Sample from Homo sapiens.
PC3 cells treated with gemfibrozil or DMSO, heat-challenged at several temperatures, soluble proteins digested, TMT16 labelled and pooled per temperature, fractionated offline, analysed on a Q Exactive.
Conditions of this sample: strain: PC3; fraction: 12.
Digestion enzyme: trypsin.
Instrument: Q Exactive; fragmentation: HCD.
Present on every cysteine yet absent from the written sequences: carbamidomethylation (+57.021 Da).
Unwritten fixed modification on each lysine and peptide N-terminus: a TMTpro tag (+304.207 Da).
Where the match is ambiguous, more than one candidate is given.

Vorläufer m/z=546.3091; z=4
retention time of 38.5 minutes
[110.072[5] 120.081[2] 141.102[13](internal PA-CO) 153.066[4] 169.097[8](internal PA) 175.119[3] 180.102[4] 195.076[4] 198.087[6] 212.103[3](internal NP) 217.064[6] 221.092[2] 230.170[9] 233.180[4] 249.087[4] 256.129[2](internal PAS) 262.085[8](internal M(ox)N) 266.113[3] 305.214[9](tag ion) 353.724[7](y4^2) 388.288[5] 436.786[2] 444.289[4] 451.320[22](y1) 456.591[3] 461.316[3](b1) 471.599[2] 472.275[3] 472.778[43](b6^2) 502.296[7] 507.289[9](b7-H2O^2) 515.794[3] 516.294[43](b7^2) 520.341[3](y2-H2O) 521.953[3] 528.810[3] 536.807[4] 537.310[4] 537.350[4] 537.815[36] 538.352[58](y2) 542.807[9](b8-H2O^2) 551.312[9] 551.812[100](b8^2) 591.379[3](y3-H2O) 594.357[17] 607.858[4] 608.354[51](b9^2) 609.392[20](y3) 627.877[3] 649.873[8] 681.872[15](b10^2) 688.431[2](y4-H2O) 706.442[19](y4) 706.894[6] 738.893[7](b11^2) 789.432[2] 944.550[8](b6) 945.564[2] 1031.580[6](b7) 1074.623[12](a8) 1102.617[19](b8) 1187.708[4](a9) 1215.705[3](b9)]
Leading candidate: RPISADSAIM(ox)NPASK - 0.99
Modifications: oxidation on M10
Elemental formula: C81[13C]14H162N22[15N]4O29S
Mass error: +0.0 ppm
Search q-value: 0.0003
Protein match: Clathrin heavy chain 1 (CLTC, Q00610)
Protein's organism: Homo sapiens
Order not fixed by the main ion series: P2-D6